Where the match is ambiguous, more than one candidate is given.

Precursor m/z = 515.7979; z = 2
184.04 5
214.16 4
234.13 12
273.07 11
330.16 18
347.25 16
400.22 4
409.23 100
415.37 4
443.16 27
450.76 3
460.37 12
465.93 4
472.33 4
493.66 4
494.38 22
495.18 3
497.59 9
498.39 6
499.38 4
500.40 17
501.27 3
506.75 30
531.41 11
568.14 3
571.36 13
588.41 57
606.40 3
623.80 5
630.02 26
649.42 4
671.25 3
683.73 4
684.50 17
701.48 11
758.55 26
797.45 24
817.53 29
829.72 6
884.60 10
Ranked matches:
  [Carbamyl]-SAAGLGAILSK (probable)
Elemental formula: C44H79N13O15; Calculated monoisotopic mass: 1029.5819 Da; Precursor error: -0.6 ppm; Share of listed intensity explained: 57%; Backbone bonds with an ion: 9 of 10; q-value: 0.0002; From protein: 4-hydroxy-3-methylbut-2-en-1-yl diphosphate synthase (flavodoxin) (ispG, P54482); Location: 220-230; Measured neutral mass: 1029.581 Da; Order not fixed by the main ion series: none
Fragment assignments: 184.04 (b2-H2O), 234.13 (y2), 273.07 (b3), 330.16 (b4), 347.25 (y3), 443.16 (b5), 450.76 (y10++), 460.37 (y4), 472.33 (a6), 500.40 (b6), 501.27 (b6 isotope), 506.75 (p-H2O++), 531.41 (y5), 571.36 (b7), 588.41 (y6), 684.50 (b8 or y7-NH3), 701.48 (y7), 758.55 (y8), 797.45 (b9), 884.60 (b10)

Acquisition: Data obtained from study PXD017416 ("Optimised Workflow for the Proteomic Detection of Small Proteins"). Material from Bacillus subtilis subsp. subtilis str. 168 was analysed. Recorded for this sample: strain: 168 trp+; material: cells; extract: Lys-C digest; method: LTQ Orbitrap Elite, CID. Ions fragmented via CID. Expect fragment mass errors of up to 0.5 m/z.